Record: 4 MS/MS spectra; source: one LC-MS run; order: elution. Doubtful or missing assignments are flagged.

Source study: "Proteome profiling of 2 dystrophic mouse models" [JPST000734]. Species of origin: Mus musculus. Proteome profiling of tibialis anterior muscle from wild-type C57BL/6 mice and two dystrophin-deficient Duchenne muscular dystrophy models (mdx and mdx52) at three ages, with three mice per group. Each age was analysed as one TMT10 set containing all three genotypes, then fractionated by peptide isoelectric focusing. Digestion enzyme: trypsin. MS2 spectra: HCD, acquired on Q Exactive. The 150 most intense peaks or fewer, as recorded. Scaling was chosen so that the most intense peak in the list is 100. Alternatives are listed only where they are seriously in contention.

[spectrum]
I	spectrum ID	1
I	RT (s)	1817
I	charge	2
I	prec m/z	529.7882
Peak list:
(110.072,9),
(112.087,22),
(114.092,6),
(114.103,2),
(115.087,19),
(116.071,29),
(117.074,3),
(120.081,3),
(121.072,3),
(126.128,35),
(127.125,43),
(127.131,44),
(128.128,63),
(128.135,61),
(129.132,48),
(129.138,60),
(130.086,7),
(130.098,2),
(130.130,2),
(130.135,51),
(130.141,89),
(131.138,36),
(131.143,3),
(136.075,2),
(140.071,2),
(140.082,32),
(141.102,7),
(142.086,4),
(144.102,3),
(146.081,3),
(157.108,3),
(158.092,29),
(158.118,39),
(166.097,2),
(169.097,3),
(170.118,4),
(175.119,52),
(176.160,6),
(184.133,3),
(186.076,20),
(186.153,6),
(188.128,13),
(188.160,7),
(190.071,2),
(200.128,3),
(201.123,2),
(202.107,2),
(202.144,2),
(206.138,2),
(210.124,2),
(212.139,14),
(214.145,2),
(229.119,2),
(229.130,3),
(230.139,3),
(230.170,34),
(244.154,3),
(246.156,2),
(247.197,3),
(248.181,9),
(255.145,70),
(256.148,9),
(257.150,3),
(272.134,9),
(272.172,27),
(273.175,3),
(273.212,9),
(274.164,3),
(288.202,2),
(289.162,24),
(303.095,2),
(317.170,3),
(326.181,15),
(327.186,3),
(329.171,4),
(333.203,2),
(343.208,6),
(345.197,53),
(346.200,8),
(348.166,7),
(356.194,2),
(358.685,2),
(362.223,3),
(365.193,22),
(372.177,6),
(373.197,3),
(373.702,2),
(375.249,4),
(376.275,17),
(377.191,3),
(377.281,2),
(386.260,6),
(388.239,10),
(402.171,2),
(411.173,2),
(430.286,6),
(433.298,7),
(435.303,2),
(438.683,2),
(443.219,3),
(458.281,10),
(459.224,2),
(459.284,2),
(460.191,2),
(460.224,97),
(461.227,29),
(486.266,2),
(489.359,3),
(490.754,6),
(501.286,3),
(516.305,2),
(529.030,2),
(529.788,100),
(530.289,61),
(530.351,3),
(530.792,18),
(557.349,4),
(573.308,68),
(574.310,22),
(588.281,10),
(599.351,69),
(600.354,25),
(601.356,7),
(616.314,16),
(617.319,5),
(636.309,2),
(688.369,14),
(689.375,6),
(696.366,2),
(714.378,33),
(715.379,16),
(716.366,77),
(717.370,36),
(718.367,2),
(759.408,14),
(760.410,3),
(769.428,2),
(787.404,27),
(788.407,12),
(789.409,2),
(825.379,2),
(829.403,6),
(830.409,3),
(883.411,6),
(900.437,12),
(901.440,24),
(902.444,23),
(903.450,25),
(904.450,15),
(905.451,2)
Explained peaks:
175.119,y1 +R
272.172,y2 +P
343.208,y3 +A
486.266,y4 +E[+14.0157]
599.351,y5 +L
714.378,y6 +D
345.197,b1 +[+229.1629]-D
460.224,b2 +D
573.308,b3 +L
716.366,b4 +E[+14.0157]
787.404,b5 +A
157.108,y1-H2O
158.092,y1-NH3
255.145,y2-NH3
326.181,y3-NH3
696.366,y6-H2O
688.369,a4
759.408,a5
529.788,prec 2+
141.102,AP-CO internal
169.097,AP internal
201.123,DL-CO internal
229.119,DL internal
257.150,LE[+14.0157] internal
372.177,DLE[+14.0157] internal
112.087,Imm-R-NH3
230.170,intact tag
126.128,reporter ion
127.125,reporter ion
127.131,reporter ion
128.128,reporter ion
128.135,reporter ion
129.132,reporter ion
129.138,reporter ion
130.130,reporter ion
130.135,reporter ion
130.141,reporter ion
131.138,reporter ion
131.143,reporter ion
256.148,y2-NH3 M+1
273.175,y2 M+1
327.186,y3-NH3 M+1
346.200,b1 M+1
461.227,b2 M+1
530.289,prec 2+ M+1
530.792,prec 2+ M+2
574.310,b3 M+1
600.354,y5 M+1
601.356,y5 M+2
689.375,a4 M+1
715.379,y6 M+1
717.370,b4 M+1
718.367,b4 M+2
760.410,a5 M+1
788.407,b5 M+1
789.409,b5 M+2
Candidate sequences:
  [+229.1629]-DDLE[+14.0157]APR: 90%
Theoretical neutral mass: 1057.5607 Da; Share of listed intensity explained: 72%; Protein match: Titin (Ttn, A2ASS6); Taxon: Mus musculus; Observed mass: 1057.562 Da; Residues whose order the peaks leave open: none

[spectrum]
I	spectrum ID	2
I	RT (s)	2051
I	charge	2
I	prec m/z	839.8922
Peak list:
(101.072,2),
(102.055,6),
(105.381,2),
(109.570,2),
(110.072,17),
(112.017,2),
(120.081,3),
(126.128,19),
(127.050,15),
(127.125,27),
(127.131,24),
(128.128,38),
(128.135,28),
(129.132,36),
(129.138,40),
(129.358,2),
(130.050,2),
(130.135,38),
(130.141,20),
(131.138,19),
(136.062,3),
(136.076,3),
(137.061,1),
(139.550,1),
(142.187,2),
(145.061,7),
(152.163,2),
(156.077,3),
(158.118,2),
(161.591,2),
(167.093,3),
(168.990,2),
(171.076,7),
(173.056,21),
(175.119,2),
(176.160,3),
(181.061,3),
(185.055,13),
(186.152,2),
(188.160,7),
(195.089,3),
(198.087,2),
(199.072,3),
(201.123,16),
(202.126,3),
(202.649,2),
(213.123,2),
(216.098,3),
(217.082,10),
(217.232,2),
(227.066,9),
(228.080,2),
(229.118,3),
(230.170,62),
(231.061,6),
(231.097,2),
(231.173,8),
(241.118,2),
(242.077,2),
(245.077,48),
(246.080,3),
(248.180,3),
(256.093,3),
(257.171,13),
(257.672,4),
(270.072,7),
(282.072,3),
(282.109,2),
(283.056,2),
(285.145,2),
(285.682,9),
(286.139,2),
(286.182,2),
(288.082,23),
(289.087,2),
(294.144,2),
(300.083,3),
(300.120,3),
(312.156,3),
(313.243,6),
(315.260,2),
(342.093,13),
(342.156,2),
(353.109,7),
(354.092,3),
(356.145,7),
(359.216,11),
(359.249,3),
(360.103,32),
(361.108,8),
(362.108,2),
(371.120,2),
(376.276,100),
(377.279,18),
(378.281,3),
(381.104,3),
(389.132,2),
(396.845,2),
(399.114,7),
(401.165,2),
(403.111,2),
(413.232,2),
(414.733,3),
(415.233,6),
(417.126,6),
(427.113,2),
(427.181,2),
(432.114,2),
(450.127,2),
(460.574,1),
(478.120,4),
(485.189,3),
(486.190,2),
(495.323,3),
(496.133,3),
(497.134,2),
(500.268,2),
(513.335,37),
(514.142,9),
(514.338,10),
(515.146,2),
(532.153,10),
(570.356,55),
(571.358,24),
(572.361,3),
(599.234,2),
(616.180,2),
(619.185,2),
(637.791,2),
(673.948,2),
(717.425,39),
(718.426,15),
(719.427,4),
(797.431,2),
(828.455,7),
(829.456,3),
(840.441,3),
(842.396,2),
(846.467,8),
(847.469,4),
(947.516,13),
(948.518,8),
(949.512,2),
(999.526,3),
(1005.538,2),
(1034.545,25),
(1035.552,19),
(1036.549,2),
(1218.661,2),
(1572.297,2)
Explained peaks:
376.276,y1 +K[+229.1629]
513.335,y2 +H
570.356,y3 +G
717.425,y4 +F
846.467,y5 +E
947.516,y6 +T
1034.545,y7 +S
173.056,b2 +GD
288.082,b3 +D
417.126,b4 +E
532.153,b5 +D
359.249,y1-NH3
495.323,y2-H2O
828.455,y5-H2O
270.072,b3-H2O
399.114,b4-H2O
514.142,b5-H2O
145.061,a2
389.132,a4
167.093,GH-CO internal
195.089,GH internal
201.123,IS internal
217.082,DE-CO internal
227.066,DE-H2O internal
229.118,DI internal
231.061,DD internal
231.097,TE internal
245.077,DE internal
342.093,DDE-H2O internal
342.156,FGH internal
360.103,DDE internal
102.055,Imm-E
110.072,Imm-H
120.081,Imm-F
230.170,intact tag
126.128,reporter ion
127.125,reporter ion
127.131,reporter ion
128.128,reporter ion
128.135,reporter ion
129.132,reporter ion
129.138,reporter ion
130.135,reporter ion
130.141,reporter ion
131.138,reporter ion
202.126,IS internal M+1
231.173,intact tag M+1
246.080,DE internal M+1
289.087,b3 M+1
361.108,DDE internal M+1
362.108,DDE internal M+2
377.279,y1 M+1
378.281,y1 M+2
514.338,y2 M+1
515.146,b5-H2O M+1
571.358,y3 M+1
572.361,y3 M+2
718.426,y4 M+1
719.427,y4 M+2
829.456,y5-H2O M+1
847.469,y5 M+1
948.518,y6 M+1
1035.552,y7 M+1
1036.549,y7 M+2
Candidate sequences:
  GDDEDISTEFGHK[+229.1629]: 99%
Theoretical neutral mass: 1677.7685 Da; Share of listed intensity explained: 80%; Protein match: Histidine-rich calcium-binding protein (Hrc, Q9WVE4); Taxon: Mus musculus; Observed mass: 1677.770 Da; Residues whose order the peaks leave open: G1-D2

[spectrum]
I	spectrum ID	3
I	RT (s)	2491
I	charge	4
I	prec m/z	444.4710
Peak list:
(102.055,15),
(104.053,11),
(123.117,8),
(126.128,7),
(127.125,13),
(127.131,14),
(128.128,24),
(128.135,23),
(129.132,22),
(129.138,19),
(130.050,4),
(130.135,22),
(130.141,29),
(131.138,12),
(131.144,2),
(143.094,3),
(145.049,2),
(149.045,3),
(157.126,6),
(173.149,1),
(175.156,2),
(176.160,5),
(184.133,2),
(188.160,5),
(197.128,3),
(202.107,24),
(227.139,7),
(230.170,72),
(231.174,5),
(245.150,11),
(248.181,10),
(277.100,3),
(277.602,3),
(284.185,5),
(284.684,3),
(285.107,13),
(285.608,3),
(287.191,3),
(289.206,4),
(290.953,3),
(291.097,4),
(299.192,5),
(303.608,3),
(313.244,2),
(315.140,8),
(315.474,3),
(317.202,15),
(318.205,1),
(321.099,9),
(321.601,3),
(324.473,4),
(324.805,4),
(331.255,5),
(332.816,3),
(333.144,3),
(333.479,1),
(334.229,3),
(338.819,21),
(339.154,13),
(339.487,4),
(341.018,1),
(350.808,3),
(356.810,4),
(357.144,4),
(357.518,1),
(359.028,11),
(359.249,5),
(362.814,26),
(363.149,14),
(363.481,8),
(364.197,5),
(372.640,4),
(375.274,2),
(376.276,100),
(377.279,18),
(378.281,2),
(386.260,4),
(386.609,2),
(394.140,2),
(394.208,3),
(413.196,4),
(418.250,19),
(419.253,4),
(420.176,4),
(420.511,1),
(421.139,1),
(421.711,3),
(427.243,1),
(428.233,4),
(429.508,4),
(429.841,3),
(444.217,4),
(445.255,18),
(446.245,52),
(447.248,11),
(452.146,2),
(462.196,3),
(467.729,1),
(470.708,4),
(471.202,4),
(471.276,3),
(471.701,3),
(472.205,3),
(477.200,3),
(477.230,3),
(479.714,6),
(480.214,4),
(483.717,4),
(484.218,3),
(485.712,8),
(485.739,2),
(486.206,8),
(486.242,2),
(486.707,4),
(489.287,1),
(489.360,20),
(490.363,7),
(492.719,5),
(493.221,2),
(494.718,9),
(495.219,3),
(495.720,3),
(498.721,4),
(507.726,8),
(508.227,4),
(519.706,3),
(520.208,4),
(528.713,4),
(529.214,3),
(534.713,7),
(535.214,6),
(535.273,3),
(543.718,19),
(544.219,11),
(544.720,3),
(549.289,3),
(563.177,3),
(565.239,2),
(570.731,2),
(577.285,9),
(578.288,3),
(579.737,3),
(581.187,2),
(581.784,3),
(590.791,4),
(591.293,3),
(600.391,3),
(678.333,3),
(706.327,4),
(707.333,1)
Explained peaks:
376.276,y1 +K[+229.1629]
489.360,y2 +L
421.711,y5 2+ +D[+37.9469]AE
485.739,y6 2+ +Q
535.273,y7 2+ +V
317.202,b1 +[+229.1629]-S
446.245,b2 +E
577.285,b3 +M
706.327,b4 +E
359.249,y1-NH3
600.391,y3-H2O
413.196,y5-NH3 2+
477.230,y6-NH3 2+
590.791,y8-H2O 2+
428.233,b2-H2O
289.206,a1
418.250,a2
549.289,a3
678.333,a4
452.146,VQD[+37.9469]A internal
102.055,Imm-E
104.053,Imm-M
230.170,intact tag
126.128,reporter ion
127.125,reporter ion
127.131,reporter ion
128.128,reporter ion
128.135,reporter ion
129.132,reporter ion
129.138,reporter ion
130.135,reporter ion
130.141,reporter ion
131.138,reporter ion
131.144,reporter ion
231.174,intact tag M+1
318.205,b1 M+1
377.279,y1 M+1
378.281,y1 M+2
419.253,a2 M+1
447.248,b2 M+1
490.363,y2 M+1
578.288,b3 M+1
591.293,y8-H2O 2+ M+1
707.333,b4 M+1
Candidate sequences:
  [+229.1629]-SEMEVQDAELK[+229.1629] and a calcium ion in place of two protons (+37.947 Da), position not fixed by the fragments: 90%
Protein match: Proliferation-associated protein 2G4 (Pa2g4, P50580); Taxon: Mus musculus; Observed mass: 1773.855 Da

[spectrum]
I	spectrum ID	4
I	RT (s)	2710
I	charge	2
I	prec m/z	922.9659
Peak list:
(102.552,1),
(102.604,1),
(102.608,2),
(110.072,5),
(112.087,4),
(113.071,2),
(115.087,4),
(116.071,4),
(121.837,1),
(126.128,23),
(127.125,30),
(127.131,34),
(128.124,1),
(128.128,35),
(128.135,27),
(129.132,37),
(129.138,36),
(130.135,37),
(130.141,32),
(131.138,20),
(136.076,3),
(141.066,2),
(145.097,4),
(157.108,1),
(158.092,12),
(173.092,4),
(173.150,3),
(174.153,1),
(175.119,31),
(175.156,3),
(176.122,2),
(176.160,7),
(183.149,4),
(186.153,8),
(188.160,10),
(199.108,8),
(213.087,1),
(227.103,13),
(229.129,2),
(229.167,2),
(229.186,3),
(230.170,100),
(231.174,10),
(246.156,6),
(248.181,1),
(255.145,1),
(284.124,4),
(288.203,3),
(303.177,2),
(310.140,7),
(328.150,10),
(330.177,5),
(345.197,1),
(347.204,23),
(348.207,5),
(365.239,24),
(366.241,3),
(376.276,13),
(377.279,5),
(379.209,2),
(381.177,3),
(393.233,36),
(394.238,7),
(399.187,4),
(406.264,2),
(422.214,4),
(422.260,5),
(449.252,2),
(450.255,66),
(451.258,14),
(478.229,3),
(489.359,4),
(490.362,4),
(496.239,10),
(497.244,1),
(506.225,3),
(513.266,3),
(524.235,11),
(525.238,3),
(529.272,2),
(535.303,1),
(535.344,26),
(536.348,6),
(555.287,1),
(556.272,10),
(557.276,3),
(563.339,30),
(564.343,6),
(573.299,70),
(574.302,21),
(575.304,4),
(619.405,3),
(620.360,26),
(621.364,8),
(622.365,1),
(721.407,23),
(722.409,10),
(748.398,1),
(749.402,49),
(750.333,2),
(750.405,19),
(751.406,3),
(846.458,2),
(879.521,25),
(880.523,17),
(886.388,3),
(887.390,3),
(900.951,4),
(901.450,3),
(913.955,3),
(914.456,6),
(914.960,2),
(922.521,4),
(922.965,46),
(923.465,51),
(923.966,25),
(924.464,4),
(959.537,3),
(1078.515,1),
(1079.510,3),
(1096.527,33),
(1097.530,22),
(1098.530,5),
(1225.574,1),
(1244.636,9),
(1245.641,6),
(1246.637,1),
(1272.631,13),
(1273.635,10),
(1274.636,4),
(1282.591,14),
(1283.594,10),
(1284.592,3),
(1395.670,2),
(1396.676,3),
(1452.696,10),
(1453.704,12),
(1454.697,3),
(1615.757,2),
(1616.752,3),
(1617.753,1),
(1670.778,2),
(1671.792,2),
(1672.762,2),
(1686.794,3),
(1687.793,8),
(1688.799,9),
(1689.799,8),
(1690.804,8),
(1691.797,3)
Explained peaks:
175.119,y1 +R
246.156,y2 +A
347.204,y3 +T
573.299,y5 +PE
886.388,y8 +D[-18.0106]SE
1096.527,y10 +PL
1225.574,y11 +E
1282.591,y12 +G
1395.670,y13 +I
1452.696,y14 +G
393.233,b1 +[+229.1629]-Y
450.255,b2 +G
563.339,b3 +I
620.360,b4 +G
749.402,b5 +E
846.458,b6 +P
959.537,b7 +L
1272.631,b10 +D[-18.0106]SE
157.108,y1-H2O
158.092,y1-NH3
229.129,y2-NH3
330.177,y3-NH3
555.287,y5-H2O
556.272,y5-NH3
1078.515,y10-H2O
1079.510,y10-NH3
365.239,a1
422.260,a2
535.344,a3
721.407,a5
1244.636,a10
913.955,prec-H2O 2+
914.456,prec-NH3 2+
922.965,prec 2+
145.097,TA-CO internal
173.092,TA internal
199.108,EP-CO internal
227.103,EP internal
284.124,GEP internal
310.140,PET-H2O internal
328.150,PET internal
399.187,PETA internal
524.235,PLD[-18.0106]SE internal
112.087,Imm-R-NH3
136.076,Imm-Y
230.170,intact tag
126.128,reporter ion
127.125,reporter ion
127.131,reporter ion
128.124,reporter ion
128.128,reporter ion
128.135,reporter ion
129.132,reporter ion
129.138,reporter ion
130.135,reporter ion
130.141,reporter ion
131.138,reporter ion
176.122,y1 M+1
231.174,intact tag M+1
348.207,y3 M+1
366.241,a1 M+1
394.238,b1 M+1
451.258,b2 M+1
525.238,PLD[-18.0106]SE internal M+1
536.348,a3 M+1
557.276,y5-NH3 M+1
564.343,b3 M+1
574.302,y5 M+1
575.304,y5 M+2
621.364,b4 M+1
622.365,b4 M+2
722.409,a5 M+1
750.405,b5 M+1
751.406,b5 M+2
887.390,y8 M+1
914.960,prec-NH3 2+ M+1
923.465,prec 2+ M+1
923.966,prec 2+ M+2
924.464,prec 2+ M+3
1097.530,y10 M+1
1098.530,y10 M+2
1245.641,a10 M+1
1246.637,a10 M+2
1273.635,b10 M+1
1274.636,b10 M+2
1283.594,y12 M+1
1284.592,y12 M+2
1396.676,y13 M+1
1453.704,y14 M+1
1454.697,y14 M+2
Candidate sequences:
  [+229.1629]-YGIGEPLD[-18.0106]SEPETAR: 65%
  [+229.1629]-YGIGEPLDS[-18.0106]EPETAR: 15%
  [+229.1629]-YGIGEPLDSE[-18.0106]PETAR: 10%
The peaks do not settle the modification site.
Protein match: Titin (Ttn, A2ASS6); Taxon: Mus musculus; Observed mass: 1843.917 Da